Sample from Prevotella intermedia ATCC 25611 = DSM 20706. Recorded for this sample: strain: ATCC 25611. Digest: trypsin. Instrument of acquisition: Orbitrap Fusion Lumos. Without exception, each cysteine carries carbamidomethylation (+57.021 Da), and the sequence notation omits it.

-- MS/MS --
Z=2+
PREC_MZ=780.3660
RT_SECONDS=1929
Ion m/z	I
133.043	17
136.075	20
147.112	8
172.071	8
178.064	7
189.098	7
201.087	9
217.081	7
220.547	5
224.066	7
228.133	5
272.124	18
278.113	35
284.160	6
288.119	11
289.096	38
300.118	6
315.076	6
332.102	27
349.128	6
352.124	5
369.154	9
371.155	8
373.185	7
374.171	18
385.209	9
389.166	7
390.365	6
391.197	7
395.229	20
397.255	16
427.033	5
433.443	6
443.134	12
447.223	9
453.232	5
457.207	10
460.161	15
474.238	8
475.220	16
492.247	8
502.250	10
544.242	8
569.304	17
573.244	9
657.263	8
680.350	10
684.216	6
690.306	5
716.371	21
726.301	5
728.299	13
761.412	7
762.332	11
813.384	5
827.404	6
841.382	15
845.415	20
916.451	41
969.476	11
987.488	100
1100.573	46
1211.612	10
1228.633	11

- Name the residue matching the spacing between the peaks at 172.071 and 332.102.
  The gap equals 160.031 and corresponds to cysteine (C) with carbamidomethylation, which has a residue mass of 160.031.

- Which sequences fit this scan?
  GNCQIAAEFGDHIK (confidence 99%)

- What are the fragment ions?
  147.112 = y_1, 397.255 = y_3, 569.304 = y_5, 716.371 = y_6, 845.415 = y_7, 916.451 = y_8, 987.488 = y_9, 1100.573 = y_10, 1228.633 = y_11, 172.071 = b_2, 332.102 = b_3, 460.161 = b_4, 573.244 = b_5, 827.404 = y_7-H2O, 969.476 = y_9-H2O, 1211.612 = y_11-NH3, 315.076 = b_3-NH3, 443.134 = b_4-NH3, 201.087 = AE internal, 272.124 = AAE internal, 289.096 = CQ internal, 385.209 = IAAE internal, 133.043 = imm(C(cam))